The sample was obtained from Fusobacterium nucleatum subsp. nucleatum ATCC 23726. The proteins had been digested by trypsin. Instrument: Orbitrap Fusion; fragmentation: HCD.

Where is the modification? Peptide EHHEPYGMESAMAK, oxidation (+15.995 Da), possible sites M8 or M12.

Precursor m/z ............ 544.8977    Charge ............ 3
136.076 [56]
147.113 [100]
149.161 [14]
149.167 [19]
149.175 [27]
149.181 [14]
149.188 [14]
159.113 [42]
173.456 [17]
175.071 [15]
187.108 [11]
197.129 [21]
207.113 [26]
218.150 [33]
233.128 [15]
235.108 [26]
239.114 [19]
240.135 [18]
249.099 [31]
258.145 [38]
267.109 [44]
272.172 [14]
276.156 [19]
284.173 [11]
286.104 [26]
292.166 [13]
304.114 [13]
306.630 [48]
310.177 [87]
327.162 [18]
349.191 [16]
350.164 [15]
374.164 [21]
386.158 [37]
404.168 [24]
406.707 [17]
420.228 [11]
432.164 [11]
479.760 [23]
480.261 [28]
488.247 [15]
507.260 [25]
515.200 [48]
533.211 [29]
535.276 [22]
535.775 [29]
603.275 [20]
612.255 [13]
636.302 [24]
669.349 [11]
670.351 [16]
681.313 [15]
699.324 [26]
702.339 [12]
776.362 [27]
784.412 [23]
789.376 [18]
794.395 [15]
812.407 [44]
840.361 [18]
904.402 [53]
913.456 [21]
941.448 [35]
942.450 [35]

M8 fits y3 at 349.191, y5 at 507.260 and y6 at 636.302; the alternative, M12, fails to. The location is M8: EHHEPYGM(+15.99)ESAMAK.

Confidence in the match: 99%
Marked peaks: 136.076 = Imm-Y, 147.113 = y1, 218.150 = y2, 239.114 = a2, 249.099 = b2-H2O, 267.109 = b2, 306.630 = b5-H2O++, 349.191 = y3, 386.158 = b3-H2O, 404.168 = b3, 420.228 = y4, 507.260 = y5, 515.200 = b4-H2O, 533.211 = b4, 612.255 = b5-H2O, 636.302 = y6, 776.362 = y8-CH4SO, 840.361 = y8